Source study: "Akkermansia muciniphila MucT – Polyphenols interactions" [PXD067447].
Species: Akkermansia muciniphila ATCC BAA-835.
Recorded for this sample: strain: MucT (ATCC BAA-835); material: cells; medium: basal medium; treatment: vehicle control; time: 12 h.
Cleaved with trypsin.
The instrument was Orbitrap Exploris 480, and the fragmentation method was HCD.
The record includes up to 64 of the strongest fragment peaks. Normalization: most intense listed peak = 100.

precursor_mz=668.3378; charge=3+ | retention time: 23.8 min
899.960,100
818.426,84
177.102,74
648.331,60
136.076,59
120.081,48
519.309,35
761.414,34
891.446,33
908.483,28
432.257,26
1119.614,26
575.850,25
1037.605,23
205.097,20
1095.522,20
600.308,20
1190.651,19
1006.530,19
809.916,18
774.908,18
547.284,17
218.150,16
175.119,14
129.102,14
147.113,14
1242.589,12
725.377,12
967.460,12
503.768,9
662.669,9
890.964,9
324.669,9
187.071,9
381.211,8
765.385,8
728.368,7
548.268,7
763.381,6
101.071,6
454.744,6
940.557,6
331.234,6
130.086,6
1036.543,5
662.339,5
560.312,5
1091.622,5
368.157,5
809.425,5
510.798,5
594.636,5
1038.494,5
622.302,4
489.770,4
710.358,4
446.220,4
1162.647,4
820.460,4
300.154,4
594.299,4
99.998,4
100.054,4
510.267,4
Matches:
1) GFYSVRQEQFLTDKER (99%)
Calculated mass: 2001.9908 Da
Bonds covered: 12 of 15
Source protein: Methionine--tRNA ligase (Amuc_2103, B2UPN4)
Measured neutral mass: 2001.992 Da
Residues whose order the peaks leave open: G1-F2, Q7-E8, K14-E15
Peaks accounted for: y1 (175.119) | y3 (432.257) | y4 (547.284) | y5 (648.331) | y5^2 (324.669) | y6 (761.414) | y6^2 (381.211) | y7 (908.483) | y7^2 (454.744) | y8 (1036.543) | y11^2 (725.377) | y12^2 (774.908) | y13^2 (818.426) | y14^2 (899.960) | y14^3 (600.308) | b2 (205.097) | b3 (368.157) | b6 (710.358) | b8 (967.460) | b9 (1095.522) | b9^2 (548.268) | b10 (1242.589) | y13-H2O^2 (809.425) | y13-NH3^2 (809.916) | a2 (177.102) | prec-H2O^3 (662.339) | imm(Q) (101.071) | imm(F) (120.081) | imm(Y) (136.076) | prec-H2O^3+i (662.669)